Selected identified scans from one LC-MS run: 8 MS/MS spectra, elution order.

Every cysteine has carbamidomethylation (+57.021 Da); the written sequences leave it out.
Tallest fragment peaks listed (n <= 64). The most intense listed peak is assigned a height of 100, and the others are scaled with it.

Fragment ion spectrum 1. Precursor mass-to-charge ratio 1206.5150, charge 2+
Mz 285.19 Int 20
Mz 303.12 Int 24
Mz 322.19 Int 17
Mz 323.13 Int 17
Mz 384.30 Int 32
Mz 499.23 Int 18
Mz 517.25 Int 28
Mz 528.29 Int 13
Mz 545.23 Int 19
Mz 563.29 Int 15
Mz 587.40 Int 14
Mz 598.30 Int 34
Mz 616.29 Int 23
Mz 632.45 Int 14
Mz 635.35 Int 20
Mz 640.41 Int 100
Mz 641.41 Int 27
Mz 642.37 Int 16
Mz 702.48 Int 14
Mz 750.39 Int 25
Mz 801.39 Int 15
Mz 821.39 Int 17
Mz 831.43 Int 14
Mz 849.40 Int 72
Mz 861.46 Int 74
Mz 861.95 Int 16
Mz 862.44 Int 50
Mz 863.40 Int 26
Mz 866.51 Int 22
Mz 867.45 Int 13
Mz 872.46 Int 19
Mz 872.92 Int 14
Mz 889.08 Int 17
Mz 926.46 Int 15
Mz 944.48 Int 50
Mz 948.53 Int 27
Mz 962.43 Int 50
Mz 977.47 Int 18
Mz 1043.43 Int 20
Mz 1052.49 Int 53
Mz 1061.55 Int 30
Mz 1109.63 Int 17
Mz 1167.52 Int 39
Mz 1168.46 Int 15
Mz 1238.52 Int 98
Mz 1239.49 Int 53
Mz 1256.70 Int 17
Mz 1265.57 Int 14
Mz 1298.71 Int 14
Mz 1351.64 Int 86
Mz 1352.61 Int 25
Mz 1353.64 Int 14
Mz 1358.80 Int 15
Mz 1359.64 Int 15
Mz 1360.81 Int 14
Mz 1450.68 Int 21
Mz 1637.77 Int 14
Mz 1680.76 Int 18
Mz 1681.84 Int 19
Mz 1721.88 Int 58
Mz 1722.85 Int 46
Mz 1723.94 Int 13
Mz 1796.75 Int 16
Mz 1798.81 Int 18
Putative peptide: SGGTVDVCDAVIADGETEDDQMK
Confidence: 0.90
Modified residues: only the fixed ones | Formula: C95H154N26O43S2 | Precursor mass error: +2.1 ppm | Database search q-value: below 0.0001 | Taxon: Nitrosopumilus maritimus | Precursor neutral mass: 2411.015 Da
Marked peaks: b4-H2O 285.19, b4 303.12, b5-H2O 384.30, b6-H2O 499.23, b6 517.25, b7-H2O 598.30, b7 616.29, y7-NH3 849.40, y7 866.51, y7 isotope 867.45, b10-H2O 944.48, y17^2 948.53, b10 962.43, y8-H2O 977.47, b11-H2O 1043.43, y9 1052.49, b11 1061.55, y10 1167.52, y10 isotope 1168.46, y11 1238.52, y11 isotope 1239.49, y12 1351.64, y12 isotope 1352.61, y13 1450.68, y16 1796.75

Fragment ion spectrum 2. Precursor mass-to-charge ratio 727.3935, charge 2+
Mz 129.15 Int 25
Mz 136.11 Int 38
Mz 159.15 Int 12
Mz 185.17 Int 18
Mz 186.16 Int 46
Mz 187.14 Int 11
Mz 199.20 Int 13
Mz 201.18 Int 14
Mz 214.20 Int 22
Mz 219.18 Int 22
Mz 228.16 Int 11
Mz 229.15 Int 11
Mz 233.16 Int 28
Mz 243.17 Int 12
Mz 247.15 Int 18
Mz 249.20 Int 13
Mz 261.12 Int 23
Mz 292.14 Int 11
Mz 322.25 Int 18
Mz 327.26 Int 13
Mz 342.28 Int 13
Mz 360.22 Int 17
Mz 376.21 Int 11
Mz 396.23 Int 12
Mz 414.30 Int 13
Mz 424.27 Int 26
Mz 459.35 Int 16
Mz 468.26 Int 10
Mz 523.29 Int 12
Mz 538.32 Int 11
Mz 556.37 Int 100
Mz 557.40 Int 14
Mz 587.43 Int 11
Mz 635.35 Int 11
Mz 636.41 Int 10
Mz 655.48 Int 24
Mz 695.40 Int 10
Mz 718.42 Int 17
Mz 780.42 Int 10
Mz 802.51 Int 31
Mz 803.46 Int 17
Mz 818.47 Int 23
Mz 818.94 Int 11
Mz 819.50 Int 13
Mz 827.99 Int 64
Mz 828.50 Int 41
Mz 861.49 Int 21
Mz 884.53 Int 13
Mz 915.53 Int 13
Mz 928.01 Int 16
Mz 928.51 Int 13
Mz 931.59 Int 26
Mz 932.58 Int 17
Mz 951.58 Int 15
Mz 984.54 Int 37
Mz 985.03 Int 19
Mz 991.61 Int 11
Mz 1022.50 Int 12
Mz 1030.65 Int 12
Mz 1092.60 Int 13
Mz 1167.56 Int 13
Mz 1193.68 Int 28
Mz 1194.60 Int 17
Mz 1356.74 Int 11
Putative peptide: YLM(+15.99)VLYVPPNTK
Confidence: 0.99
Modified residues: oxidation on M3 | Formula: C69H108N14O18S | Precursor mass error: +2.6 ppm | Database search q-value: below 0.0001 | Taxon: Nitrosopumilus maritimus | Precursor neutral mass: 1452.772 Da
Marked peaks: y1-H2O 129.15, a2 249.20, a3 396.23, b3 424.27, y4 459.35, b4 523.29, y5-H2O 538.32, y5 556.37, y5 isotope 557.40, b5 636.41, y6 655.48, prec-H2O^2 718.42, y7 818.47, y8 931.59, y8 isotope 932.58, y9 1030.65, b9 1092.60

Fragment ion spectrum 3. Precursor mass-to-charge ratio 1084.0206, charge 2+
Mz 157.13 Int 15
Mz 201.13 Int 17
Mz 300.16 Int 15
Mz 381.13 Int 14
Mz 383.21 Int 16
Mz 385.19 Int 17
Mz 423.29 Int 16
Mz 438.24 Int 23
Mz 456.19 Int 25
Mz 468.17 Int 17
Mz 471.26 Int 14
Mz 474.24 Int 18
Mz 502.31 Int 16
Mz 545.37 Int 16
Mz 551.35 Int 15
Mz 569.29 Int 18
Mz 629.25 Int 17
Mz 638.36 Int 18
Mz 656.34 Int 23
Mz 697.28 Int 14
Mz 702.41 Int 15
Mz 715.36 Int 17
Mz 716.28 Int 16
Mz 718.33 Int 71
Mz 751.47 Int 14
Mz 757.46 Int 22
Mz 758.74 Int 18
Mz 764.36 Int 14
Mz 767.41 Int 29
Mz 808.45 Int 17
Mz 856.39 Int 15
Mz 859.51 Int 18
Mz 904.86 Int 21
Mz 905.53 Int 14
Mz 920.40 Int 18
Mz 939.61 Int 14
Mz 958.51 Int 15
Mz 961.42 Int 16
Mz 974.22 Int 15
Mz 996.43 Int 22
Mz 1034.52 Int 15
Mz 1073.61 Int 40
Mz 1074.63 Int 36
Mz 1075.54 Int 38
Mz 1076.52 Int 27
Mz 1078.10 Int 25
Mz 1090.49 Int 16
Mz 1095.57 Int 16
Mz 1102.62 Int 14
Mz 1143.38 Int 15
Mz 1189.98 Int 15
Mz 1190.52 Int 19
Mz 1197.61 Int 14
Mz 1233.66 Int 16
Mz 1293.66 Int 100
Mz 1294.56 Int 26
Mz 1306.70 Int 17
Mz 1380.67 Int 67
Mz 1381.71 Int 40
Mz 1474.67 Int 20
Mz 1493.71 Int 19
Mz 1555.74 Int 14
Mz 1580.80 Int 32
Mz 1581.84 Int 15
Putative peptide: DASLSISISPSIYDPEESEK
Confidence: 0.90
Modified residues: none | Formula: C93H147N21O38 | Precursor mass error: +2.3 ppm | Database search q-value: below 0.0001 | Taxon: Nitrosopumilus maritimus | Precursor neutral mass: 2166.027 Da
Marked peaks: b5-H2O 456.19, b5 474.24, b6-H2O 569.29, b7-H2O 656.34, y6 718.33, b9-H2O 856.39, y8 996.43, y11 1293.66, y11 isotope 1294.56, a13 1306.70, y12 1380.67, y12 isotope 1381.71, y13 1493.71, y14 1580.80, y14 isotope 1581.84

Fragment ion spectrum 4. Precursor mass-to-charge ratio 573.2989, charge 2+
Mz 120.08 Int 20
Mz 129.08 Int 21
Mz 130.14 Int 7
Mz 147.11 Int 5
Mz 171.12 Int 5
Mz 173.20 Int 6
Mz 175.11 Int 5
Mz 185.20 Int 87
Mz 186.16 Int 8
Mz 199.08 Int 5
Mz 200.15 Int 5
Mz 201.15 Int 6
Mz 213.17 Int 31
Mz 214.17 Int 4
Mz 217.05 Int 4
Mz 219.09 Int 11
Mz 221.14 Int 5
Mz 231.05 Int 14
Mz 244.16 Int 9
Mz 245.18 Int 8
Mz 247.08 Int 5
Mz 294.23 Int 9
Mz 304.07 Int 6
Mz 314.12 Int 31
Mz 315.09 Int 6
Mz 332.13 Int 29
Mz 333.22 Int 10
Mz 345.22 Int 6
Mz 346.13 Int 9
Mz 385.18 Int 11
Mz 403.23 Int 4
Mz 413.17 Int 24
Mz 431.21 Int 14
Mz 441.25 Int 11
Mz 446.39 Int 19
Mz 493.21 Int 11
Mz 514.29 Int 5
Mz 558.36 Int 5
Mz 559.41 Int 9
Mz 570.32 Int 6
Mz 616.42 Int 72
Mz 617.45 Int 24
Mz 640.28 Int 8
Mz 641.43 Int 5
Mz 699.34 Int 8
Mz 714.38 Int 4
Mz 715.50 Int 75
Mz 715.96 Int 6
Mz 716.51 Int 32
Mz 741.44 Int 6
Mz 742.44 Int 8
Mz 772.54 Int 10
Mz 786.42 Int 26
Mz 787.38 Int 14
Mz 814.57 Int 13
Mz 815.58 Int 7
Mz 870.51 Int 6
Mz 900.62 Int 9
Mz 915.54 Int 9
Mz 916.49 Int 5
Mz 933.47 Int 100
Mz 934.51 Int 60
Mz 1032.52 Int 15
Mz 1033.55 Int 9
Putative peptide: IVFSEEFFK
Confidence: 0.99
Modified residues: none | Formula: C57H80N10O15 | Precursor mass error: +2.4 ppm | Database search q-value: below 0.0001 | Taxon: Nitrosopumilus maritimus | Precursor neutral mass: 1144.583 Da
Marked peaks: Imm-F 120.08, y1-H2O 129.08, y1 147.11, a2 185.20, b2 213.17, y2 294.23, a3 332.13, y3 441.25, b5-H2O 558.36, y4 570.32, y5 699.34, y6 786.42, y6 isotope 787.38, y7 933.47, y7 isotope 934.51, y8 1032.52, y8 isotope 1033.55

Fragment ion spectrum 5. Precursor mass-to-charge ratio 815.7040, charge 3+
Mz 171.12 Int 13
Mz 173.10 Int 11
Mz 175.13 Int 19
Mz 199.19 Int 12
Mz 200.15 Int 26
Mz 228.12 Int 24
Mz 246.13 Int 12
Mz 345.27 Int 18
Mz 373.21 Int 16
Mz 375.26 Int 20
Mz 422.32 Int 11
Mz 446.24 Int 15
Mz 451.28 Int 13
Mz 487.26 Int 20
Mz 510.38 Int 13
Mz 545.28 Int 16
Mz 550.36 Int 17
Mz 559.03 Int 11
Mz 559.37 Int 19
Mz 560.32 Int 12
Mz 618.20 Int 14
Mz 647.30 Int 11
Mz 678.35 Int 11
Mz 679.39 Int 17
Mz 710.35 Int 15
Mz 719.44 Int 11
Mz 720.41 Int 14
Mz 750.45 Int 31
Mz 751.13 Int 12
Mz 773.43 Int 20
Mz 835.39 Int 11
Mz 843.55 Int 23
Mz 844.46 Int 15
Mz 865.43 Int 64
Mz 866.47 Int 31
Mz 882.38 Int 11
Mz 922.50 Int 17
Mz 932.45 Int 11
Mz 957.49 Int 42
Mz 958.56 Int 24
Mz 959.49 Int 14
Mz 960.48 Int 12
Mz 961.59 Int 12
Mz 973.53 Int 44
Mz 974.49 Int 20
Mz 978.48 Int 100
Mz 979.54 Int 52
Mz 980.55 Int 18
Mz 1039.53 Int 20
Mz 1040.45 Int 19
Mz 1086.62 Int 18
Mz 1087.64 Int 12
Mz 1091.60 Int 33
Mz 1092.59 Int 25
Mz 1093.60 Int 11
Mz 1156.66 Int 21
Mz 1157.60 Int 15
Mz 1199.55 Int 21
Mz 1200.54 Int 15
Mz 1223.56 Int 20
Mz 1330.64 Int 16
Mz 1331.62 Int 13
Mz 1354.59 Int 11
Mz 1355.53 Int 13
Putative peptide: FTQSICPDCNMILDAEVFER
Confidence: 0.90
Modified residues: only the fixed ones | Formula: C104H161N27O35S3 | Precursor mass error: +3.7 ppm | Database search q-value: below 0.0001 | Taxon: Nitrosopumilus maritimus | Precursor neutral mass: 2444.090 Da
Marked peaks: y1 175.13, b4-H2O 446.24, y3 451.28, y4 550.36, b5-H2O 559.37, y5 679.39, b6-H2O 719.44, y6 750.45, y7 865.43, y7 isotope 866.47, b8-NH3 932.45, y8 978.48, y8 isotope 979.54, y9 1091.60, y9 isotope 1092.59, b10 1223.56, b11 1354.59

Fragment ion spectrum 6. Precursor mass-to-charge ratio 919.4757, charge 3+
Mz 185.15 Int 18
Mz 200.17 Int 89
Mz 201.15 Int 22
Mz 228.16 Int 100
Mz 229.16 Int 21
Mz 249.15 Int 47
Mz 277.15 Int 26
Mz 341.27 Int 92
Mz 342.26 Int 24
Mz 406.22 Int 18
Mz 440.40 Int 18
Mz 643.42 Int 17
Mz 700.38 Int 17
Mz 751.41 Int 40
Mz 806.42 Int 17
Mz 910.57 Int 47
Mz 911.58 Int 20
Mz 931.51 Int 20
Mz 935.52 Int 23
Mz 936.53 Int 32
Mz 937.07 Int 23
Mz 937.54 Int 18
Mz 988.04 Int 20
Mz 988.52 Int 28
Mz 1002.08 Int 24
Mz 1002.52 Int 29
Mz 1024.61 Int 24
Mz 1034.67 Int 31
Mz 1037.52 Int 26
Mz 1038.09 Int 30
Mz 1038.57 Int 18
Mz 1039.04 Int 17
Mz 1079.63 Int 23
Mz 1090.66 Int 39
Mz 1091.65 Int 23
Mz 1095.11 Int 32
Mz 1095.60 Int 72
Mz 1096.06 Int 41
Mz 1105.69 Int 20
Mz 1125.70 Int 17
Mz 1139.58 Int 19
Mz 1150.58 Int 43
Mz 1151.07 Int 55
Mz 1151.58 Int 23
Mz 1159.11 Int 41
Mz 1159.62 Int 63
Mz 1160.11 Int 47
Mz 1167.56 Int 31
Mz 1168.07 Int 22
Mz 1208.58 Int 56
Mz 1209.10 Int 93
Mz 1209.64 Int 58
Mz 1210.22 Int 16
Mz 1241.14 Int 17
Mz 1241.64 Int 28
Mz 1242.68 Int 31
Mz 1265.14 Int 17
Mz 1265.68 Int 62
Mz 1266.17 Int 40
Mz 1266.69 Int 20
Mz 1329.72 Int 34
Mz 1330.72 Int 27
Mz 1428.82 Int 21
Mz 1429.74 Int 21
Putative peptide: NILVQDAMNDTIVSHAVEYGQILGR
Confidence: 0.99
Modified residues: none | Formula: C119H194N34O39S | Precursor mass error: +3.2 ppm | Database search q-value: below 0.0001 | Taxon: Nitrosopumilus maritimus | Precursor neutral mass: 2755.405 Da
Marked peaks: a2 200.17, b2 228.16, b3 341.27, b4 440.40, y6 643.42, y7 806.42, y8 935.52, y17^2 936.53, y18^2 1002.08, y9 1034.67, y19^2 1037.52, y20^2 1095.11, y10 1105.69, y21^2 1159.11, y22^2 1208.58, y11 1242.68, y23^2 1265.14, y12 1329.72, y12 isotope 1330.72, y13 1428.82, y13 isotope 1429.74

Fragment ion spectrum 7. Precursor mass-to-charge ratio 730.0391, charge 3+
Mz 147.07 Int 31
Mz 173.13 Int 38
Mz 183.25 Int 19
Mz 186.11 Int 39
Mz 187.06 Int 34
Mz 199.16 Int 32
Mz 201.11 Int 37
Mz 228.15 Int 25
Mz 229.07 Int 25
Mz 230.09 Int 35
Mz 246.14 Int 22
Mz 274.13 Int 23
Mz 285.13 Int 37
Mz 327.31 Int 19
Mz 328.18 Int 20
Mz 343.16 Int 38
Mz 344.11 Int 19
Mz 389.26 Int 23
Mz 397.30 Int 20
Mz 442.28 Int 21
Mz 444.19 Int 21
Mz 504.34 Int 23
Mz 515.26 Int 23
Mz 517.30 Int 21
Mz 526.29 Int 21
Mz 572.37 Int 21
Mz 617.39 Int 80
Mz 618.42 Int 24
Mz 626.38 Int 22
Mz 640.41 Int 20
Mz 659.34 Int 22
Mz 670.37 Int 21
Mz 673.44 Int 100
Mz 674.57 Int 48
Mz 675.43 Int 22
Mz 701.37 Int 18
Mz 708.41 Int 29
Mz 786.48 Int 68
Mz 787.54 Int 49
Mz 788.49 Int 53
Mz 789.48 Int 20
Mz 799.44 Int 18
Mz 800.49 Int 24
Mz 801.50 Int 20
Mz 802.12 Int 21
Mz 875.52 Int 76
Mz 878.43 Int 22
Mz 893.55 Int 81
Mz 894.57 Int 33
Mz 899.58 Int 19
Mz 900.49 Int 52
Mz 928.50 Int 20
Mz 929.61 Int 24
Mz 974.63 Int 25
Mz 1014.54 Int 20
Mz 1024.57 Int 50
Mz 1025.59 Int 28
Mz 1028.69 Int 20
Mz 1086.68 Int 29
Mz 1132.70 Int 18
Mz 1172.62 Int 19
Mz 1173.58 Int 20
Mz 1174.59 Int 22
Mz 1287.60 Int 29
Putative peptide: SLGSSFEGANTLMYLINGSVK
Confidence: 0.90
Modified residues: none | Formula: C96H154N24O32S | Precursor mass error: +3.3 ppm | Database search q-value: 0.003 | Taxon: Nitrosopumilus maritimus | Precursor neutral mass: 2187.095 Da
Marked peaks: y1 147.07, a2 173.13, b2 201.11, y2-H2O 228.15, a3 230.09, y2 246.14, y5 504.34, b11-H2O^2 517.30, b11^2 526.29, y6 617.39, y6 isotope 618.42, b7 708.41, b15^2 786.48, y8-H2O 875.52, y8 893.55, y8 isotope 894.57, b18^2 928.50, y9 1024.57, y9 isotope 1025.59

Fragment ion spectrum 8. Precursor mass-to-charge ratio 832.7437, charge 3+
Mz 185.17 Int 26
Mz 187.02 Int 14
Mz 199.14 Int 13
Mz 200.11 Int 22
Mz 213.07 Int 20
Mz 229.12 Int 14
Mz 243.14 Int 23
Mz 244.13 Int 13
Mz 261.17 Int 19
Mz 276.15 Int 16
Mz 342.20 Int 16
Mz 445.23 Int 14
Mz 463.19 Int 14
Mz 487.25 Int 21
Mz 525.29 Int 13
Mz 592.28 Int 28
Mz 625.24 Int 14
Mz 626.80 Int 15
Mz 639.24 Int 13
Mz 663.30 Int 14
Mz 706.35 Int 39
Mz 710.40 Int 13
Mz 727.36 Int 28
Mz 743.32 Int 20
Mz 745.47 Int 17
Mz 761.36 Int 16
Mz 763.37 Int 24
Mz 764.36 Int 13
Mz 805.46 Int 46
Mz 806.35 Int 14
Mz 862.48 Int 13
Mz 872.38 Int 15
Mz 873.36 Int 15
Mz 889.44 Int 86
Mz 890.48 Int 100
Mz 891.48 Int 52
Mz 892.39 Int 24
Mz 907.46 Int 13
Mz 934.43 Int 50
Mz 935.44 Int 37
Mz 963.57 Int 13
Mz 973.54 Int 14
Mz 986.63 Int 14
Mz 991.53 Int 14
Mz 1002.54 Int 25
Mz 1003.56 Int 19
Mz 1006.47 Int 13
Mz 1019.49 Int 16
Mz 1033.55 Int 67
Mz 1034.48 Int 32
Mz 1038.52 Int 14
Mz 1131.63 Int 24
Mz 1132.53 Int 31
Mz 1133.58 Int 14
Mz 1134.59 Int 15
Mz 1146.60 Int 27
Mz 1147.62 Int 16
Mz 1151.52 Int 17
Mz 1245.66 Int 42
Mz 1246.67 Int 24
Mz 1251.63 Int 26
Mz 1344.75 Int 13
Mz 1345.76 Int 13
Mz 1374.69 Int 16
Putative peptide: AQQGSAALYTMEVLVEVNGGMAEK
Confidence: 0.99
Modified residues: none | Formula: C106H174N28O37S2 | Precursor mass error: +2.3 ppm | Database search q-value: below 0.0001 | Taxon: Nitrosopumilus maritimus | Precursor neutral mass: 2495.209 Da
Marked peaks: b2 200.11, y2 276.15, b6-H2O 525.29, y6 592.28, y7 706.35, b8-NH3 710.40, b8 727.36, y8 805.46, y8 isotope 806.35, a9 862.48, b9-H2O 872.38, b9 890.48, b9 isotope 891.48, y9 934.43, y9 isotope 935.44, b10 991.53, y10 1033.55, y10 isotope 1034.48, y11 1146.60, y11 isotope 1147.62, y12 1245.66, y12 isotope 1246.67, b12 1251.63, y13 1374.69

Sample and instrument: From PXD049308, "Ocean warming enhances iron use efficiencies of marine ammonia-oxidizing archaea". The sample was prepared from Nitrosopumilus maritimus SCM1. Sample details: strain: SCM1; material: whole cells; medium: trace metal clean medium with 1 mM ammonia. Digestion of the proteins employed trypsin. The instrument in this experiment was Orbitrap Fusion. Fragments were measured at unit resolution, so match them within 0.5 m/z.